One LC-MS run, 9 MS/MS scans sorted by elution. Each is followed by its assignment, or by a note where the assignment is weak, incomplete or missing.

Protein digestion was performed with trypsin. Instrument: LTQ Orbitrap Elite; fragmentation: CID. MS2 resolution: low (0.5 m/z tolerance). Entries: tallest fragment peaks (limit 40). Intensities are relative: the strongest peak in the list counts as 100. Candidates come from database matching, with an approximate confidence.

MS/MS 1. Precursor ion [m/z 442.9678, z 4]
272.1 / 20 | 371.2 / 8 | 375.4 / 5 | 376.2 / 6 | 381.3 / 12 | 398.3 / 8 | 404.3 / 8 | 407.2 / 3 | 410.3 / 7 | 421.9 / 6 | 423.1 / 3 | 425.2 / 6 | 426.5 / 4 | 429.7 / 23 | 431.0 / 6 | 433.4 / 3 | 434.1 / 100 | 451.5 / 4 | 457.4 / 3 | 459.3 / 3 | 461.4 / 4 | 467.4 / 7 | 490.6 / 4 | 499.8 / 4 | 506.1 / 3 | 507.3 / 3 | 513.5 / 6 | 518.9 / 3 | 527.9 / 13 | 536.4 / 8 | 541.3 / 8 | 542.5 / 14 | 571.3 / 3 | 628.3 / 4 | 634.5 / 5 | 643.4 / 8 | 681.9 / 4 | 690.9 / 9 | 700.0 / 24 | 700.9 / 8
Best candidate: ELQC[Carbamidomethyl]PVGVPC[Carbamidomethyl]QQTPR 0.60; something unlisted 0.40
Fragment assignments: 272.1 = y2, 371.2 = b3, 628.3 = b5, 690.9 = y12-H2O^2+, 700.0 = y12^2+

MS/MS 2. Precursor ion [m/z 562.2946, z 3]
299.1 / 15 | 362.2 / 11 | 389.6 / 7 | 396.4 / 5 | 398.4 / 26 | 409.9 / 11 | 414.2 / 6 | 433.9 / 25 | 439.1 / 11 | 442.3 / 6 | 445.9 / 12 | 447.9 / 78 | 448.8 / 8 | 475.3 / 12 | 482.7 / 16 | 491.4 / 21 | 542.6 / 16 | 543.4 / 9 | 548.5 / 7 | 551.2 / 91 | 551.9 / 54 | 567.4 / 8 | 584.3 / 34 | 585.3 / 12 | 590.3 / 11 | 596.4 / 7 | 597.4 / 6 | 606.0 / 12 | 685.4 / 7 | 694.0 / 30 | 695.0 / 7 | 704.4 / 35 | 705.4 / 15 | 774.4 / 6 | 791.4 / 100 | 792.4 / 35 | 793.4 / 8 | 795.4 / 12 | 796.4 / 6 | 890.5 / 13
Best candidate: K[Acetyl]KPGMPNVSNDLSQK 0.60; KK[Acetyl]PGMPNVSNDLSQK 0.35
From protein: Histone acetyltransferase p300 (EP300, Q09472)
Organism: Homo sapiens
Fragment assignments for the leading candidate: 299.1 = b2 or b8^3+, 362.2 = y3, 398.4 = b7^2+, 445.9 = y8^2+, 447.9 = b8^2+, 475.3 = y4, 491.4 = b9^2+, 548.5 = b10^2+, 551.2 = y10^2+, 567.4 = b5-NH3, 584.3 = b5, 585.3 = b5 13C, 590.3 = y5, 606.0 = b11^2+, 694.0 = y13^2+, 704.4 = y6, 705.4 = y6 13C, 774.4 = y7-NH3, 791.4 = y7, 792.4 = y7 13C, 795.4 = b7, 796.4 = b7 13C, 890.5 = y8

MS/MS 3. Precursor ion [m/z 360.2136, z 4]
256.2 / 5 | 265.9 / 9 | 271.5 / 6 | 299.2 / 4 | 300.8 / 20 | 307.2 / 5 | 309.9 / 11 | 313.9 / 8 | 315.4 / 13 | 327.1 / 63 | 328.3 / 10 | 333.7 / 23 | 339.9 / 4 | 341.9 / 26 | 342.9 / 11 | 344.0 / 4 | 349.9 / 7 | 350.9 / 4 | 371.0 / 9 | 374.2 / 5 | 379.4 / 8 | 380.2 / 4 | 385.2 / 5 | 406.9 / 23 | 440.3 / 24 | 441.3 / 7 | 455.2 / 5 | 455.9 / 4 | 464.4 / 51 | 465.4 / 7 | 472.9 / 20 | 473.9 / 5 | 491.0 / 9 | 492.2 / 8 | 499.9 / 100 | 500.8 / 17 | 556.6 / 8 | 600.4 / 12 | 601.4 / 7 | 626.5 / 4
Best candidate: RVALADKYFAKR 0.99
PTMs: none
Monoisotopic mass: 1436.8252 Da
Mass error: +0.1 ppm
Fragment assignments: 299.2 = a3, 313.9 = b6^2+, 327.1 = b3, 374.2 = y3, 379.4 = b10^3+, 406.9 = y6^2+, 440.3 = b4, 441.3 = b4 13C, 464.4 = y7^2+, 499.9 = y8^2+, 626.5 = b6

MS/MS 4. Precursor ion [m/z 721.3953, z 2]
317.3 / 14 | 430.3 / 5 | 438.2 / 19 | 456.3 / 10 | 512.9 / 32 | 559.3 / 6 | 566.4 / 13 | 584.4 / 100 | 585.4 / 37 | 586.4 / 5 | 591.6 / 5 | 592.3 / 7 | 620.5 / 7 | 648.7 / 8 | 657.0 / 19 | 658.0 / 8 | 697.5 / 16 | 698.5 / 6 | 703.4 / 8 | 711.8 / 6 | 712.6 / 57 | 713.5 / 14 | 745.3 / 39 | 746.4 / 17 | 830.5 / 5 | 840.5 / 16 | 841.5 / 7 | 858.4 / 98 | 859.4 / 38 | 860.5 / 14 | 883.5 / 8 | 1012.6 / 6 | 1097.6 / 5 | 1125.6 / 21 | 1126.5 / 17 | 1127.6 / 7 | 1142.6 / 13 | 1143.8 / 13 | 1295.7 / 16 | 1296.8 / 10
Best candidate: EAAMRGEIPGLK[Acetyl]K 0.99
PTMs: acetylation on K12
Monoisotopic mass: 1440.7759 Da
Mass error: +0.1 ppm
Fragment assignments: 317.3 = y2, 430.3 = y3, 559.3 = b5, 566.4 = y5-H2O, 584.4 = y5, 585.4 = y5 13C, 657.0 = y12^2+, 697.5 = y6, 698.5 = y6 13C, 712.6 = precursor-H2O^2+, 745.3 = b7, 746.4 = b7 13C, 830.5 = a8, 840.5 = b8-H2O, 858.4 = b8, 859.4 = b8 13C, 883.5 = y8, 1012.6 = b10, 1097.6 = a11, 1125.6 = b11, 1126.5 = b11 13C, 1295.7 = b12, 1296.8 = b12 13C

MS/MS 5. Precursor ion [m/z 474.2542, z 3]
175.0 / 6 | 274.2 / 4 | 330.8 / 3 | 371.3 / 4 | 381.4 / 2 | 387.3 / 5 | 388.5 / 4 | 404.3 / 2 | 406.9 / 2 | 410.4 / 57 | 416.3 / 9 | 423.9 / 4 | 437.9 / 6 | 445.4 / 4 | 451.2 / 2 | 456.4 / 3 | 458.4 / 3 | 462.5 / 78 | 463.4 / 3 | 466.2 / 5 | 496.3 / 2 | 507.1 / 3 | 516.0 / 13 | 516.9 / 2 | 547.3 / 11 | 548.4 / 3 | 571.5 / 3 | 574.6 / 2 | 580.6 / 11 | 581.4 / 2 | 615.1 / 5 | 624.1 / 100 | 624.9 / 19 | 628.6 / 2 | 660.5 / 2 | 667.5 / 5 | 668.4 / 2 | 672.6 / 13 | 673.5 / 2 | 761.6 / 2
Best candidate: SSSEEKLLC[Carbamidomethyl]LVR 0.99
PTMs: carbamidomethylation on C9
Monoisotopic mass: 1419.7392 Da
Mass error: +1.1 ppm
From protein: Methylcytosine dioxygenase TET2 (TET2, Q6N021)
Organism: Homo sapiens
Fragment assignments: 274.2 = y2, 330.8 = y5^2+, 410.4 = y10-H2O^3+, 416.3 = y10^3+, 437.9 = b8^2+, 516.0 = y8^2+, 547.3 = y4, 548.4 = y4 13C, 580.6 = y9^2+, 624.1 = y10^2+ or b11^2+, 667.5 = y11^2+

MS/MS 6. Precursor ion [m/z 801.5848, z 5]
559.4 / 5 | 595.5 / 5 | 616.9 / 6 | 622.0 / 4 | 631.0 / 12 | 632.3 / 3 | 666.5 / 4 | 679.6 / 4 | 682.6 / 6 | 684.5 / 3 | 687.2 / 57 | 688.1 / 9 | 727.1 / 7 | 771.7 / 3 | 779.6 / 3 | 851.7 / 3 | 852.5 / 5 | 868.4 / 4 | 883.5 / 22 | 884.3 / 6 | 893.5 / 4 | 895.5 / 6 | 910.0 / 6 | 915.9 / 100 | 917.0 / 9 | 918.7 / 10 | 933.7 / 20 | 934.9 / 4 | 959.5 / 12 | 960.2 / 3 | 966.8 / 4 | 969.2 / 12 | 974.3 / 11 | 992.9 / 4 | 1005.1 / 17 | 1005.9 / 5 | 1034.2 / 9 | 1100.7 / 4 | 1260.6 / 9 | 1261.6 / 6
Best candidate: LGYTTGHIWAC[Carbamidomethyl]PPSEGDDYIFHC[Carbamidomethyl]HPPDQKIPK[Acetyl]PK 0.30; LGYTTGHIWAC[Carbamidomethyl]PPSEGDDYIFHC[Carbamidomethyl]HPPDQK[Acetyl]IPKPK 0.25; something unlisted 0.45
Fragment assignments for the leading candidate: 595.5 = y10^2+, 631.0 = b11^2+, 883.5 = y22^3+, 915.9 = y23^3+, 1100.7 = b10, 1260.6 = b11, 1261.6 = b11 13C

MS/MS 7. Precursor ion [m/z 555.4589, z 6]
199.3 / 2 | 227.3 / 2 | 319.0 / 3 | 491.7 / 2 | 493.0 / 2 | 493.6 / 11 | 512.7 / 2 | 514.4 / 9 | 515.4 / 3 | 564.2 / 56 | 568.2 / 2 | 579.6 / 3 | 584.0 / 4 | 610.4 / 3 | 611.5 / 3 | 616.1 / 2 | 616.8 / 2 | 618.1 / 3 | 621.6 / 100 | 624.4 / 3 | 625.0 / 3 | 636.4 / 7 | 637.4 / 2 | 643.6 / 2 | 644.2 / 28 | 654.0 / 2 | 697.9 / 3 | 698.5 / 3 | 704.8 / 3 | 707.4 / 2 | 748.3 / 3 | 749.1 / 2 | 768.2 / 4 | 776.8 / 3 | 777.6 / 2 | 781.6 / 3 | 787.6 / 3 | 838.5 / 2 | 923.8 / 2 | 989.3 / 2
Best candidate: LLGDDPKEEEKLESHLQNLSTLMAPTYKK 0.90
PTMs: none
Monoisotopic mass: 3326.7068 Da
Mass error: +0.9 ppm
From protein: Methylcytosine dioxygenase TET2 (TET2, Q6N021)
Organism: Homo sapiens
Fragment assignments: 199.3 = a2, 227.3 = b2, 319.0 = y5^2+, 514.4 = b5, 515.4 = b5 13C, 564.2 = b10^2+, 636.4 = y5, 637.4 = y5 13C, 707.4 = y6, 838.5 = y7

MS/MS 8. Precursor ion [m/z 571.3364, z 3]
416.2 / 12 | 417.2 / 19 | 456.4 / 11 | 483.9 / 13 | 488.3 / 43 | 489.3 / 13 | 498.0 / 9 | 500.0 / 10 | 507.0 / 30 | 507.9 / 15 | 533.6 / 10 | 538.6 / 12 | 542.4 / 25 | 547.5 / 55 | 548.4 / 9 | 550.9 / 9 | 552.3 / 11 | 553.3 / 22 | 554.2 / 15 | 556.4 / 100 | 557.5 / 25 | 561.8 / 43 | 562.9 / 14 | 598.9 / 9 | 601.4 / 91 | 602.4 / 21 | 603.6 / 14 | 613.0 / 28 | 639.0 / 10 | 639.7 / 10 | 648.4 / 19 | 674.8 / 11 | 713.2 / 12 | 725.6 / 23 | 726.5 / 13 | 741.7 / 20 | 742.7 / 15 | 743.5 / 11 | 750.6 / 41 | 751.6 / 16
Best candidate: VIDK[Acetyl]KGIDTVLAELR 0.60; VIDKK[Acetyl]GIDTVLAELR 0.40
Fragment assignments for the leading candidate: 417.2 = y3, 488.3 = y4, 489.3 = y4 13C, 547.5 = b10-H2O^2+, 556.4 = b10^2+, 601.4 = y5, 602.4 = y5 13C, 613.0 = b11^2+, 648.4 = b12^2+, 750.6 = y13^2+

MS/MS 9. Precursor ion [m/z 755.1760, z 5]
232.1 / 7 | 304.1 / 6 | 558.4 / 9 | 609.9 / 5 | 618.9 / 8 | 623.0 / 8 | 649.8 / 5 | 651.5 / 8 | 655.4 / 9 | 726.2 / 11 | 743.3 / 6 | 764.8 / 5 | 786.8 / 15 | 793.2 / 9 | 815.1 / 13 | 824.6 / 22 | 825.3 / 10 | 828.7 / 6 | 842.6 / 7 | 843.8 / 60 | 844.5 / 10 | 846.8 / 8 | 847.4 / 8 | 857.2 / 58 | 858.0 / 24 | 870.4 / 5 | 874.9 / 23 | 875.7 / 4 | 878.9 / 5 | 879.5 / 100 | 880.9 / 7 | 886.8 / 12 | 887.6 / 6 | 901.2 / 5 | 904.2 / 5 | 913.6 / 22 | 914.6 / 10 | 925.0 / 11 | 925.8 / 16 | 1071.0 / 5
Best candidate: C[Carbamidomethyl]VEQIIEKDEGPFYTHLGAGPNVAAIREIMEER 0.90
PTMs: carbamidomethylation on C1
Monoisotopic mass: 3770.8396 Da
Mass error: +1.1 ppm
From protein: Methylcytosine dioxygenase TET2 (TET2, Q6N021)
Organism: Homo sapiens
Fragment assignments: 232.1 = a2, 304.1 = y2, 558.4 = b9^2+, 623.0 = b10^2+, 651.5 = b11^2+, 655.4 = y18^3+, 793.2 = y14^2+, 824.6 = y22^3+, 828.7 = y15^2+, 843.8 = y23^3+, 857.2 = y16^2+, 886.8 = y24^3+, 913.6 = y17^2+, 925.0 = y25^3+